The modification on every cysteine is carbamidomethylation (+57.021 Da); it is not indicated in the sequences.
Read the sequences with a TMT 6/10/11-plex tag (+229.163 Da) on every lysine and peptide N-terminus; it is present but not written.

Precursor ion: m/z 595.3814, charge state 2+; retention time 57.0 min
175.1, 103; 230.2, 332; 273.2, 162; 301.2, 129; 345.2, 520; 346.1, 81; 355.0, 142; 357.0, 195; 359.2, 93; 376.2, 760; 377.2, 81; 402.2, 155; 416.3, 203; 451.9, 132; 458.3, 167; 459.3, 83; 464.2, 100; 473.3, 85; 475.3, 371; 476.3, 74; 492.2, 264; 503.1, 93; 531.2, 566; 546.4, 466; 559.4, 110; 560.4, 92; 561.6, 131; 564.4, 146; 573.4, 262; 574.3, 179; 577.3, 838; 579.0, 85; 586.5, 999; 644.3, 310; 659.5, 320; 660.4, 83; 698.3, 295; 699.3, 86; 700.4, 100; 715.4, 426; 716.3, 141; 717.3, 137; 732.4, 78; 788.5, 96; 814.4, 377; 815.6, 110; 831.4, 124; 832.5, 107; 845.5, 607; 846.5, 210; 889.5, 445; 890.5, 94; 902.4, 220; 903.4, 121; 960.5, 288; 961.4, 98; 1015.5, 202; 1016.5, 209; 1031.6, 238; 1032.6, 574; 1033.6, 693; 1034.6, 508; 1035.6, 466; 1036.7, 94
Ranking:
- ATELAVK | 99%
PTMs: only the fixed ones
Calculated monoisotopic mass: 1188.7484 Da
Error: -0.1 ppm
Backbone bonds with an ion: 6 of 6
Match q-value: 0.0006
Protein: NF-kappa-B-repressing factor (NKRF, O15226)
Location: 266-272
Protein's organism: Homo sapiens
Precursor neutral mass: 1188.748 Da
Labelled peaks: 586.5 = p-H2O++; 376.2 = y1; 531.2 = b3; 546.4 = y3; 889.5 = y6; 715.4 = b5; 814.4 = b6; 475.3 = y2; 659.5 = y4; 644.3 = b4; 458.3 = y2-NH3; 273.2 = a1; 402.2 = b2; 716.3 = b5 isotope; 301.2 = b1; 815.6 = b6 isotope; 788.5 = y5; 890.5 = y6 isotope; 660.4 = y4 isotope; 377.2 = y1 isotope; 476.3 = y2 isotope

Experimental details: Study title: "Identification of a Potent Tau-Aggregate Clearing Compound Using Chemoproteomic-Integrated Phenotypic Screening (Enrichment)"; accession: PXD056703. Sample origin: Homo sapiens. The proteins underwent trypsin digestion. How were the spectra acquired? On Orbitrap Fusion Lumos, using CID. Low-resolution MS/MS; allow 0.5 m/z on fragment masses.